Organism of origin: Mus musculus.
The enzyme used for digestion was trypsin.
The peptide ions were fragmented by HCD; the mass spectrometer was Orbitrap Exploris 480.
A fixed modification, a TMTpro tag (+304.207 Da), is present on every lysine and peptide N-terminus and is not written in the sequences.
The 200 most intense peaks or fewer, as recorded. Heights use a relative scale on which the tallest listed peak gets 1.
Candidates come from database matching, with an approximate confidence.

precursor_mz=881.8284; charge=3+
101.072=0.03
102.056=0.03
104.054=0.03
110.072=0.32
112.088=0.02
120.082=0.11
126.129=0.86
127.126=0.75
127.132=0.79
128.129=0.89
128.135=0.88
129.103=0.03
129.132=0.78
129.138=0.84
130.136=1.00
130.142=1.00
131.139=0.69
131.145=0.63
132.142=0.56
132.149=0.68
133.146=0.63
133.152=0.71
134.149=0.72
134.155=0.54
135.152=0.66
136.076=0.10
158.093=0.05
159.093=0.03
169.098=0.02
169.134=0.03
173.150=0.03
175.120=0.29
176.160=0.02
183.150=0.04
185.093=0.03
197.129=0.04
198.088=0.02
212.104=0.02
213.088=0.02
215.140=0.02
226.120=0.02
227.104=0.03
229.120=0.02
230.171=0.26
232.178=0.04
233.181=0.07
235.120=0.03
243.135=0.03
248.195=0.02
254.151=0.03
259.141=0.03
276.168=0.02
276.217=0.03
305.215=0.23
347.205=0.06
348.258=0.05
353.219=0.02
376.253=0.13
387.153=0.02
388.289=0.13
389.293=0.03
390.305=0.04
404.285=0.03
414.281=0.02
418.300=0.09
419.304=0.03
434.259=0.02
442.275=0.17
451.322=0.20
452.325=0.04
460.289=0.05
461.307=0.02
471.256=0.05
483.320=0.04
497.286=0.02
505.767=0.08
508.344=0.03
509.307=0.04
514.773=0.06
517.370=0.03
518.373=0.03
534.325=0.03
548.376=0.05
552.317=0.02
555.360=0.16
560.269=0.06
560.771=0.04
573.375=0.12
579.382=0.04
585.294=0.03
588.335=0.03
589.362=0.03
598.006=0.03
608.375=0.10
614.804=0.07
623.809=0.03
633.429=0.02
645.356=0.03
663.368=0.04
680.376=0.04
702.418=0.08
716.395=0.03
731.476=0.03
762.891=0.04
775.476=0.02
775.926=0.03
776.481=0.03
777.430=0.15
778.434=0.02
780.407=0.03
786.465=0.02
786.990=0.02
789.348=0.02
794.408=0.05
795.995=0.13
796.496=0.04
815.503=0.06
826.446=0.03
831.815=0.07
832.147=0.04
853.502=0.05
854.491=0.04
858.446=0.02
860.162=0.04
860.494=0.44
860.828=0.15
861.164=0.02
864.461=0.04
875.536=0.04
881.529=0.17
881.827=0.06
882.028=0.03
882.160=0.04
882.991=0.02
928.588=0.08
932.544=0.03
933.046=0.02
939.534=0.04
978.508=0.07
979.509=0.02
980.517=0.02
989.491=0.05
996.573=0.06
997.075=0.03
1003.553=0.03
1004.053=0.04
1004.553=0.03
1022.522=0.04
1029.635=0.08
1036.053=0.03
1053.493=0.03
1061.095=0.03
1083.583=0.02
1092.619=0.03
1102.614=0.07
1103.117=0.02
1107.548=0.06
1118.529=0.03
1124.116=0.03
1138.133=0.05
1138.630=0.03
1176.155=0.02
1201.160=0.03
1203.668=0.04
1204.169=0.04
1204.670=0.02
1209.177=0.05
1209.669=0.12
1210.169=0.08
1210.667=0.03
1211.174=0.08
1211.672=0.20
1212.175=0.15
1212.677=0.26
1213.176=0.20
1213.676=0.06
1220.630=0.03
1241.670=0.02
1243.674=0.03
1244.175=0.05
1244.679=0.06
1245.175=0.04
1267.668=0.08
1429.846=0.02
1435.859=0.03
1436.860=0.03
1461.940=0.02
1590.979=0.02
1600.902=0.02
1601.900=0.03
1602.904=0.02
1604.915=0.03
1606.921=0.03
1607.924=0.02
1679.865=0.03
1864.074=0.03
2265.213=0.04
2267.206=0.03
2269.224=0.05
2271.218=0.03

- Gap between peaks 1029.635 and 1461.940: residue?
  The gap is 432.305, which matches lysine (K) with a TMTpro tag, residue mass 432.302.

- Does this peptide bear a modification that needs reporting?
  Yes. Modification entry: oxidation on M2.

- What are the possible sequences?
  AM[+15.9949]EGAGTDEKTLIEILATR - 0.99

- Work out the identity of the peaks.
  y1 at 175.120, y2 at 276.168, y3 at 347.205, y4 at 460.289, y5 at 573.375, y6 at 702.418, y7 at 815.503, y8 at 928.588, y9 at 1029.635, y10 at 1461.940, y10++ at 731.476, y11 at 1590.979, y11++ at 795.995, y12++ at 853.502, y14 at 1864.074, y14++ at 932.544, y16++ at 996.573, y17++ at 1061.095, b1 at 376.253, b8 at 1053.493, b11++ at 858.446, b14++ at 1036.053, y1-NH3 at 158.093, y2-NH3 at 259.141, y4-H2O at 442.275, y5-H2O at 555.360, y11-H2O++ at 786.990, b3-CH4SO at 588.335, b4-CH4SO at 645.356, b5-CH4SO at 716.395, b8-CH4SO at 989.491, b9-CH4SO at 1118.529, b15-H2O++ at 1083.583, a1 at 348.258, prec-CH4SO+++ at 860.494, prec+++ at 881.827, int TDEK at 778.434, immonium E at 102.056, immonium M at 104.054, immonium R-NH3 at 112.088, intact tag at 305.215, reporter ion at 126.129, reporter ion at 127.126, reporter ion at 127.132, reporter ion at 128.129, reporter ion at 128.135, reporter ion at 129.132, reporter ion at 129.138, reporter ion at 130.136, reporter ion at 130.142, reporter ion at 131.139, reporter ion at 131.145, reporter ion at 132.142, reporter ion at 132.149, reporter ion at 133.146, reporter ion at 133.152, reporter ion at 134.149, reporter ion at 134.155, reporter ion at 135.152, y11++ M+1 at 796.496, prec-CH4SO+++ M+1 at 860.828, prec-CH4SO+++ M+2 at 861.164, prec+++ M+1 at 882.160, y14++ M+1 at 933.046, y16++ M+1 at 997.075

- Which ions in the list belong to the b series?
  b1, b8, b11 and b14.

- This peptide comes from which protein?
  Annexin A6 (Anxa6, P14824), residues 447 to 465; it is shared, with other genes numbering 1.

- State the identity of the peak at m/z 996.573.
  The peak at m/z 996.573 is the ion y16++, which here means the last 16 residues (GAGTDEKTLIEILATR), charge 2+.